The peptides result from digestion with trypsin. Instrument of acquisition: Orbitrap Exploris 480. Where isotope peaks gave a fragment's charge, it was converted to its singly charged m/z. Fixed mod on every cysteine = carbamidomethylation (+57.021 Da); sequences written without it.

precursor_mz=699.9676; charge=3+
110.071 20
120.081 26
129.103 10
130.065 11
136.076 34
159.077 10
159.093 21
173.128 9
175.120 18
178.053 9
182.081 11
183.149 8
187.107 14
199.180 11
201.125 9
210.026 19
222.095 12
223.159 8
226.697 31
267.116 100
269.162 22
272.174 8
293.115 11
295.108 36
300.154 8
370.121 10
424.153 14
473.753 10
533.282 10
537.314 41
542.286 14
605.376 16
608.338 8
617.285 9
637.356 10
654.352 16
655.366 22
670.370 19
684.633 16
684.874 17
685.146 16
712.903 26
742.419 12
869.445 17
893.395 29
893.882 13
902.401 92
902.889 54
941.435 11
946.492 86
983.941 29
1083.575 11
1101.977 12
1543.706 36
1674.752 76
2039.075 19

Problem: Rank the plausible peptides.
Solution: MYEMDDTEHPEDGIFIR
Est. probability: 99%

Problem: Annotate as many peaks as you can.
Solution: 175.120 (y1), 605.376 (y5), 946.492 (y8), 473.753 (y8++), 1083.575 (y9), 542.286 (y9++), 1543.706 (y13), 1674.752 (y14), 902.401 (y15++), 983.941 (y16++), 295.108 (b2), 424.153 (b3), 533.282 (y9-H2O++), 893.395 (y15-H2O++), 893.882 (y15-NH3++), 267.116 (a2), 293.115 (YE internal), 110.071 (imm H), 120.081 (imm F), 136.076 (imm Y)

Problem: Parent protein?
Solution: Mitotic checkpoint protein BUB3 (BUB3, O43684), residues 298 to 314.

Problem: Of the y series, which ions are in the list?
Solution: y1, y5, y8, y9, y13, y14, y15 and y16.